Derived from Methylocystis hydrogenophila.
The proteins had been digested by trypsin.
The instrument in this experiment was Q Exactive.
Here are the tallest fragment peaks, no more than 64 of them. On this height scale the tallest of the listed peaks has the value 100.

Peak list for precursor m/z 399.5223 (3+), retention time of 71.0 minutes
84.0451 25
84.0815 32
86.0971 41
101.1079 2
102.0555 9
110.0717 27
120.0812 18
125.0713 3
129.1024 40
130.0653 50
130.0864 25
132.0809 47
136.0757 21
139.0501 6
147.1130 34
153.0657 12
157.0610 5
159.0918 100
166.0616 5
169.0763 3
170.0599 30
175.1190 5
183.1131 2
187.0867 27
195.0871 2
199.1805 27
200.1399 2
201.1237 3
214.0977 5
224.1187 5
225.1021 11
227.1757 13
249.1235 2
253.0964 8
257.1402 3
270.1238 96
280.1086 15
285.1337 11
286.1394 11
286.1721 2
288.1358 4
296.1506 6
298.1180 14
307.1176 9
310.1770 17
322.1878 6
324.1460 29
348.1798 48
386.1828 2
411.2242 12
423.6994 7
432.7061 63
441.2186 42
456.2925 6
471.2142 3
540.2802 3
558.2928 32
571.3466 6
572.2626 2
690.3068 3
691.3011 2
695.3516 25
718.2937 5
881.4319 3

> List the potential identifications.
{"EWWHFTYK": "99%"}

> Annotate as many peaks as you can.
imm(E-H2O) at 84.0451; imm(K-NH3) at 84.0815; imm(K) at 101.1079; a(1) at 102.0555; imm(H) at 110.0717; imm(F) at 120.0812; y(1)-H2O at 129.1024; y(1)-NH3 at 130.0864; imm(Y) at 136.0757; y(1) at 147.1130; imm(W) at 159.0918; int(FT) at 249.1235; int(HF-CO) at 257.1402; int(HF) at 285.1337; a(2) at 288.1358; int(WH-CO) at 296.1506; b(2)-H2O at 298.1180; y(2) at 310.1770; int(WH) at 324.1460; y(5)++ at 348.1798; int(HFT) at 386.1828; y(3) at 411.2242; y(6)-NH3++ at 432.7061; y(6)++ at 441.2186; int(WHF) at 471.2142; y(4)-H2O at 540.2802; y(4) at 558.2928; int(WHFT) at 572.2626; y(5) at 695.3516; y(6) at 881.4319

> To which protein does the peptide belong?
D-alanyl-D-alanine dipeptidase (ddpX, A0A3G8M450, Methylocystis rosea), residues 194 to 201.

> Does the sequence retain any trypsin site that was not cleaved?
Missed cleavages: none.

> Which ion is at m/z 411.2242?
Peak m/z 411.2242 -> y(3): the last 3 residues (TYK), charge 1+.